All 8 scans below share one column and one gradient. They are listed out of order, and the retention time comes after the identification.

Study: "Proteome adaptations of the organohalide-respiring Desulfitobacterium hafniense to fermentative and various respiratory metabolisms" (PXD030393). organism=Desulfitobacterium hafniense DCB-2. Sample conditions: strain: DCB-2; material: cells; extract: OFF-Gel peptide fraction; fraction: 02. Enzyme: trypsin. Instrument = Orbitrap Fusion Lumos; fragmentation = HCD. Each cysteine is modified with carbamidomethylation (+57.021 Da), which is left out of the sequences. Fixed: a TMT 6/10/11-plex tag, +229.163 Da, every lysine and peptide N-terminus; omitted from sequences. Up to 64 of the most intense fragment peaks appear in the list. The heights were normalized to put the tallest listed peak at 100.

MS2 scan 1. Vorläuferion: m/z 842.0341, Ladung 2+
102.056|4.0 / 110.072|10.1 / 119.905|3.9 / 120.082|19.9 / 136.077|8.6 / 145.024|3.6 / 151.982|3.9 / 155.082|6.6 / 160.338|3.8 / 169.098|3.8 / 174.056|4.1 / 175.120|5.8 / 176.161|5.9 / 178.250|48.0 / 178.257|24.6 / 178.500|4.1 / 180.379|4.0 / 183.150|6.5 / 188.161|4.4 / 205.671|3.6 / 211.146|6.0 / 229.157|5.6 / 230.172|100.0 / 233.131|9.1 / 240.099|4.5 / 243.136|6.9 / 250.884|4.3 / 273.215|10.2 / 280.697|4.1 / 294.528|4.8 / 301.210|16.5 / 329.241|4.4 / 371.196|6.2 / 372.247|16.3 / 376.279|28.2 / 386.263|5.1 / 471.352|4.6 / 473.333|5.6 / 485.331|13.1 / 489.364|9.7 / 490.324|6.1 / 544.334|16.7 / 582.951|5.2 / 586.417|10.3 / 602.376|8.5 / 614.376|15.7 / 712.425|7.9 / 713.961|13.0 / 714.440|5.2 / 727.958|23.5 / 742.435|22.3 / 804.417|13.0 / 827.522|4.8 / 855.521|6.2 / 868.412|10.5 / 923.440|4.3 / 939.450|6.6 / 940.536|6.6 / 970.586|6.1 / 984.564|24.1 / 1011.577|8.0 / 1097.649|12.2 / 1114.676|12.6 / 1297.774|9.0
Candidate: AALEQLELKPI 0.99
Peak labels:
229.16,y2
586.42,y3
301.21,b1
372.25,b2
485.33,b3
614.38,b4
742.44,b5
855.52,b6
984.56,b7
1097.65,b8
727.96,b9^2+
211.15,y2-H2O
273.22,a1
714.44,a5
827.52,a6
371.20,internal LEQ
102.06,imm(E)
230.17,cleaved tag
Retention time: 106.5 min

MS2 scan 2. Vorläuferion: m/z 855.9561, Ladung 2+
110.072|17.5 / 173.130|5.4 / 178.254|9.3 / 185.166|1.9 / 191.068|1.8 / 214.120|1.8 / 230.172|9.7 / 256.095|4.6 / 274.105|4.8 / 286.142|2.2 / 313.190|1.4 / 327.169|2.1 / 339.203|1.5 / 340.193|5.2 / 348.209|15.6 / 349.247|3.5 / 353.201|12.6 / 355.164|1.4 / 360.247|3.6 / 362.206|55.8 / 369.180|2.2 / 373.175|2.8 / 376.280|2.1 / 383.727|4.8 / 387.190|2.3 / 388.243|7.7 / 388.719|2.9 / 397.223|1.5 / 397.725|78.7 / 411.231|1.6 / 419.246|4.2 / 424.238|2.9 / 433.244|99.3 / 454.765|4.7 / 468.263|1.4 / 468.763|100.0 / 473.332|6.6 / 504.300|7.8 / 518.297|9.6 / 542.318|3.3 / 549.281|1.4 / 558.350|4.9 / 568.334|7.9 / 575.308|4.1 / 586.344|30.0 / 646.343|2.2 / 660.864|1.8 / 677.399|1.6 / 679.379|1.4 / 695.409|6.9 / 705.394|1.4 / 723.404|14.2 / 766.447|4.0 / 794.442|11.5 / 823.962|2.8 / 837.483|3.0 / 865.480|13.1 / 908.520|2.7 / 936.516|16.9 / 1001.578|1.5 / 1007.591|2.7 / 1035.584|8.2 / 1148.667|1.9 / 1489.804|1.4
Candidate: GTPTHAAAVIGDTVGD 0.99
Peak labels:
191.07,y2
388.24,b2
586.34,b4
723.40,b5
794.44,b6
865.48,b7
936.52,b8
468.76,b8^2+
1035.58,b9
518.30,b9^2+
1148.67,b10
660.86,b12^2+
373.18,y4-H2O
568.33,b4-H2O
705.39,b5-H2O
360.25,a2
558.35,a4
695.41,a5
766.45,a6
837.48,a7
908.52,a8
1007.59,a9
214.12,internal AAA
256.10,internal GDT-H2O
274.11,internal GDT
286.14,internal IGD
313.19,internal AAAV
387.19,internal IGDT
549.28,internal PTHAAA
110.07,imm(H)
230.17,cleaved tag
Retention time: 74.2 min

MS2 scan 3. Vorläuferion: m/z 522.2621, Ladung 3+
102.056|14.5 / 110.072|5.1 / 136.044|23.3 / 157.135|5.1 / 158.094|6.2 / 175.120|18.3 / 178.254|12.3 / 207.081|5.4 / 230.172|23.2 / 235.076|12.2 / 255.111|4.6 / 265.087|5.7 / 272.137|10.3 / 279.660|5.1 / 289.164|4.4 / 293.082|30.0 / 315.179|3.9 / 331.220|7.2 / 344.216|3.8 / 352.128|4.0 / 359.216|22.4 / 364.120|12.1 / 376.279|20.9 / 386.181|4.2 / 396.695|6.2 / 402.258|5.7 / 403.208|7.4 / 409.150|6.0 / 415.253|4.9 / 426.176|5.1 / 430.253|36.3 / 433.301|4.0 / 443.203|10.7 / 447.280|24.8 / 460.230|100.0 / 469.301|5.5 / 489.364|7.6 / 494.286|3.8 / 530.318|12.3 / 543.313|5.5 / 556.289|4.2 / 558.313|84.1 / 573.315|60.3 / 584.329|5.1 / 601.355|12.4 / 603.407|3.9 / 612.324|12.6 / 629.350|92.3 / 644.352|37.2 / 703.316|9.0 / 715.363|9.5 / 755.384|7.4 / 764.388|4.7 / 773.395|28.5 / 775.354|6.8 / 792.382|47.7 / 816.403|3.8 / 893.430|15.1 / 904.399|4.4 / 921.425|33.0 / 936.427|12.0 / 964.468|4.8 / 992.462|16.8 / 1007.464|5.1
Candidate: EAQAM[Dioxidation]EALGNNR 0.90
Peak labels:
175.12,y1
289.16,y2
403.21,y3
460.23,y4
573.32,y5
644.35,y6
773.40,y7
936.43,y8
1007.46,y9
359.22,b1
430.25,b2
558.31,b3
629.35,b4
792.38,b5
921.43,b6
992.46,b7
158.09,y1-NH3
272.14,y2-NH3
386.18,y3-NH3
443.20,y4-NH3
556.29,y5-NH3
755.38,y7-H2O
612.32,b4-NH3
775.35,b5-NH3
904.40,b6-NH3
331.22,a1
402.26,a2
530.32,a3
601.36,a4
764.39,a5
893.43,a6
964.47,a7
207.08,internal AM[Dioxidation]-CO
235.08,internal AM[Dioxidation]
265.09,internal M[Dioxidation]E-CO
293.08,internal M[Dioxidation]E
364.12,internal AM[Dioxidation]E
102.06,imm(E)
230.17,cleaved tag
Retention time: 58.2 min

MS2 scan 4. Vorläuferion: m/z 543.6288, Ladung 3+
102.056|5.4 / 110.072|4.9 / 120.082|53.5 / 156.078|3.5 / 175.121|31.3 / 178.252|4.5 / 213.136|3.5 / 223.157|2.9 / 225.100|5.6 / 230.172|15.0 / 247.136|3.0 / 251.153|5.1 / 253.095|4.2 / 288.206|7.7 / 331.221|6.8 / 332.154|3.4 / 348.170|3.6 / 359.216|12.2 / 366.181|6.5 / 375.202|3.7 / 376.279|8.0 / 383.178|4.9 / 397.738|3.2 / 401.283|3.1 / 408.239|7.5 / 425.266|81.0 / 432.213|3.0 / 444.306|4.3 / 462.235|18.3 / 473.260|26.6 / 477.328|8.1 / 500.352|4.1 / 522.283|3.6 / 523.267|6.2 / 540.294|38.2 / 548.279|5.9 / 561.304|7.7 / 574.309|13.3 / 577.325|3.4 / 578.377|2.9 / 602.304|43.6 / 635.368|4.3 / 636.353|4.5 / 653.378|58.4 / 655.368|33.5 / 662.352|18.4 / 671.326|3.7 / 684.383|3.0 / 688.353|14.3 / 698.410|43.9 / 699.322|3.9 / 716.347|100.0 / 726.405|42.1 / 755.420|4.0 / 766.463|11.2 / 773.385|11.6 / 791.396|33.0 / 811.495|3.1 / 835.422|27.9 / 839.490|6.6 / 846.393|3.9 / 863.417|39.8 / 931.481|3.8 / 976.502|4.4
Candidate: ENENFILN[Deamidated]HLR 0.99
Peak labels:
175.12,y1
288.21,y2
425.27,y3
213.14,y3^2+
540.29,y4
653.38,y5
766.46,y6
359.22,b1
473.26,b2
602.30,b3
716.35,b4
863.42,b5
976.50,b6
408.24,y3-NH3
522.28,y4-H2O
523.27,y4-NH3
636.35,y5-NH3
699.32,b4-NH3
846.39,b5-NH3
331.22,a1
574.31,a3
688.35,a4
835.42,a5
223.16,internal HL-CO
225.10,internal N[Deamidated]H-CO
251.15,internal HL
253.10,internal N[Deamidated]H
366.18,internal LN[Deamidated]H
102.06,imm(E)
110.07,imm(H)
120.08,imm(F)
230.17,cleaved tag
Retention time: 79.4 min

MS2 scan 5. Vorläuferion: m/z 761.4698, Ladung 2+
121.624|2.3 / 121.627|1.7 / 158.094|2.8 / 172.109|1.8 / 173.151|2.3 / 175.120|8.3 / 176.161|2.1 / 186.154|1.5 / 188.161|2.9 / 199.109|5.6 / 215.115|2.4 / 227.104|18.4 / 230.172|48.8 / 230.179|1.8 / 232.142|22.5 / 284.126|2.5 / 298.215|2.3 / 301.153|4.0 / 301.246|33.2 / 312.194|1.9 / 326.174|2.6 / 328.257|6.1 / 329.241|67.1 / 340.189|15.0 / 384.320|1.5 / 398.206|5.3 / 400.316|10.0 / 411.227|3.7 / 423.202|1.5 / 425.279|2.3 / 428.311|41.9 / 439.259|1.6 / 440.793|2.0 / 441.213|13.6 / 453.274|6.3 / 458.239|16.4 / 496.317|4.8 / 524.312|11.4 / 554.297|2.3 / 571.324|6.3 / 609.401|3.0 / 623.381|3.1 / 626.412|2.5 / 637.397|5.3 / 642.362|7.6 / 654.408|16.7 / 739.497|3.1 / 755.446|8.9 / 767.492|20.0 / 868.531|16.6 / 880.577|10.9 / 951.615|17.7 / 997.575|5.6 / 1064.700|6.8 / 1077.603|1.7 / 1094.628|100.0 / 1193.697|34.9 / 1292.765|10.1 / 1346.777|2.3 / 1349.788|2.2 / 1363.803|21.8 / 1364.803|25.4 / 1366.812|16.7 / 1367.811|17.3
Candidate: VVPEILALPEGR 0.99
Peak labels:
175.12,y1
232.14,y2
458.24,y4
571.32,y5
642.36,y6
755.45,y7
868.53,y8
997.58,y9
1094.63,y10
1193.70,y11
329.24,b1
428.31,b2
654.41,b4
767.49,b5
880.58,b6
951.62,b7
1064.70,b8
158.09,y1-NH3
215.12,y2-NH3
441.21,y4-NH3
554.30,y5-NH3
1077.60,y10-NH3
301.25,a1
400.32,a2
626.41,a4
739.50,a5
199.11,internal PE-CO
227.10,internal PE
284.13,internal PEG
298.22,internal ILA
326.17,internal VPE
340.19,internal PEI
411.23,internal ALPE
439.26,internal VPEI
453.27,internal PEIL
524.31,internal PEILA
637.40,internal PEILAL
230.17,cleaved tag
Retention time: 109.1 min

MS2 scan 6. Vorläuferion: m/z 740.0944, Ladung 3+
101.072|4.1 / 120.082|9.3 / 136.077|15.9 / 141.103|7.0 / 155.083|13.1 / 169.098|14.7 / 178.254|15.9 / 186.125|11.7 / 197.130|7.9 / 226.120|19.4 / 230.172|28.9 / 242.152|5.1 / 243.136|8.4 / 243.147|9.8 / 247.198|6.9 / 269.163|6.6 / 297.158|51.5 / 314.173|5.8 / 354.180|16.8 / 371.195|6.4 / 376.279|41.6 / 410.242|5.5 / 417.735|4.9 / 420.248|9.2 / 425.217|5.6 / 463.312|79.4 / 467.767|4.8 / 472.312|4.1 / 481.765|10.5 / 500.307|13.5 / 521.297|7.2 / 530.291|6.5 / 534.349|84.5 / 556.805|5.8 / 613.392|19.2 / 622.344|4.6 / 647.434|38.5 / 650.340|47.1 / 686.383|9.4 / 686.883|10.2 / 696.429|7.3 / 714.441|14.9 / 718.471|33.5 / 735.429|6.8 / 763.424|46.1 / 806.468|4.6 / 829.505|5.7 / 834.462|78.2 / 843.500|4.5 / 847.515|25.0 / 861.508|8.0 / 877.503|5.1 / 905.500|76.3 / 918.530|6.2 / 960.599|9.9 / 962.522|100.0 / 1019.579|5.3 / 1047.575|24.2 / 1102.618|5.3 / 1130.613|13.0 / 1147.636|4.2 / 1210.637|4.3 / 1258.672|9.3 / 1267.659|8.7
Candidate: W[Trp->Kynurenin]TEIAAGPAQLEALASK 0.90
Peak labels:
376.28,y1
463.31,y2
534.35,y3
647.43,y4
718.47,y5
847.52,y6
960.60,y7
420.25,b1
521.30,b2
650.34,b3
763.42,b4
834.46,b5
905.50,b6
962.52,b7
1130.61,b9
1258.67,b10
829.51,y6-H2O
622.34,a3
735.43,a4
806.47,a5
877.50,a6
1102.62,a9
141.10,internal PA-CO
155.08,internal GP
169.10,internal PA
226.12,internal AGP
242.15,internal QL
243.14,internal EI
297.16,internal PAQ
314.17,internal EIA
354.18,internal GPAQ
371.20,internal QLE
410.24,internal PAQL
101.07,imm(Q)
230.17,cleaved tag
Retention time: 112.6 min

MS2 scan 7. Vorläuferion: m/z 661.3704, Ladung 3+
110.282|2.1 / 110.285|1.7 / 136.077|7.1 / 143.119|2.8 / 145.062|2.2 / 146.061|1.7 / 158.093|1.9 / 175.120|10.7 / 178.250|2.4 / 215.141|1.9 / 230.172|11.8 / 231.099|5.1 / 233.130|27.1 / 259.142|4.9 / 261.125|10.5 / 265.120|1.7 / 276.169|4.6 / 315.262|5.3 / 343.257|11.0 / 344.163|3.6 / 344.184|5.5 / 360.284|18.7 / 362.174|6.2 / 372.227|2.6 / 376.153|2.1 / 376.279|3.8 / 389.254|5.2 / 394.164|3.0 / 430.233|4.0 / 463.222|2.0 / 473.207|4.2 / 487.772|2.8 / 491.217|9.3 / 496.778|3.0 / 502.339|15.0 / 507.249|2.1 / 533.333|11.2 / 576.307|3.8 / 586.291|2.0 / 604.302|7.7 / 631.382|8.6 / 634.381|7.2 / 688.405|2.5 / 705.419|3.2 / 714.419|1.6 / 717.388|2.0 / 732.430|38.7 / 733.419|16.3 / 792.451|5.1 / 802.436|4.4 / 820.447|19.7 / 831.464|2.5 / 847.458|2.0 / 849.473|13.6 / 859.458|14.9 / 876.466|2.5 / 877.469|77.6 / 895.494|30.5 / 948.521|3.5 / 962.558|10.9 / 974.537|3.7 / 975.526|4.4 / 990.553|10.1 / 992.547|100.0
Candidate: LW[Trp->Kynurenin]EASGIPYTELITR 0.90
Peak labels:
175.12,y1
276.17,y2
389.25,y3
502.34,y4
631.38,y5
732.43,y6
895.49,y7
992.55,y8
496.78,y8^2+
343.26,b1
533.33,b2
733.42,b4
820.45,b5
877.47,b6
990.55,b7
158.09,y1-NH3
259.14,y2-NH3
372.23,y3-NH3
714.42,y6-H2O
974.54,y8-H2O
975.53,y8-NH3
487.77,y8-H2O^2+
802.44,b5-H2O
859.46,b6-H2O
315.26,a1
634.38,a3
705.42,a4
792.45,a5
849.47,a6
962.56,a7
145.06,internal SG
215.14,internal IT
231.10,internal TE
233.13,internal PY-CO
261.13,internal PY
265.12,internal YT
344.16,internal PYT-H2O
344.18,internal TEL
362.17,internal PYT
376.15,internal YTE-H2O
394.16,internal YTE
491.22,internal PYTE
507.25,internal YTEL
604.30,internal PYTEL
717.39,internal PYTELI
136.08,imm(Y)
230.17,cleaved tag
Retention time: 113.5 min

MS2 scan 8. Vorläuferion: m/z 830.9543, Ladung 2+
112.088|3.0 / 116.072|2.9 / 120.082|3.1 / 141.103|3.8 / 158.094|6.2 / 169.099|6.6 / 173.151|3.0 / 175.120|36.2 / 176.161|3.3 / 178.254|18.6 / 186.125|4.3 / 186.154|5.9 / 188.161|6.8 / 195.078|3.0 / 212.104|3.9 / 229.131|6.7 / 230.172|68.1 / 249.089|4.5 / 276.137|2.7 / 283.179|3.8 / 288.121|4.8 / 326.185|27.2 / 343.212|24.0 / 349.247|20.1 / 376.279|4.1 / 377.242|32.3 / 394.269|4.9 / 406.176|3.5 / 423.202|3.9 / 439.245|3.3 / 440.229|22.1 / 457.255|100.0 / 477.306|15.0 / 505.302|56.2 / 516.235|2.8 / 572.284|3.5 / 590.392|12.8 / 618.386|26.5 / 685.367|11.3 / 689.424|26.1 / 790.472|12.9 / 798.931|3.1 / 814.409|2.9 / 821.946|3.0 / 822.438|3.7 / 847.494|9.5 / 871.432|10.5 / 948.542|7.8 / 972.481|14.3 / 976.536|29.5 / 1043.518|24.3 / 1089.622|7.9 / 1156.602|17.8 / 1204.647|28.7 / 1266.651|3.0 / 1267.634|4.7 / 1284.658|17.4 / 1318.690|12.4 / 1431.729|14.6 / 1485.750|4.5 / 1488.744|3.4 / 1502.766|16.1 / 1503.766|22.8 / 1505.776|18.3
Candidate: FQLATGQ[Deamidated]LDNPAR 0.99
Peak labels:
175.12,y1
343.21,y3
457.26,y4
572.28,y5
685.37,y6
814.41,y7
871.43,y8
972.48,y9
1043.52,y10
1156.60,y11
1284.66,y12
377.24,b1
505.30,b2
618.39,b3
689.42,b4
790.47,b5
847.49,b6
976.54,b7
1089.62,b8
1204.65,b9
1318.69,b10
158.09,y1-NH3
229.13,y2-NH3
326.19,y3-NH3
439.25,y4-H2O
440.23,y4-NH3
1266.65,y12-H2O
1267.63,y12-NH3
349.25,a1
477.31,a2
590.39,a3
948.54,a7
821.95,precursor-H2O^2+
822.44,precursor-NH3^2+
141.10,internal PA-CO
169.10,internal PA
212.10,internal NP
288.12,internal TGQ[Deamidated]
112.09,imm(R-NH3)
120.08,imm(F)
230.17,cleaved tag
Retention time: 89.1 min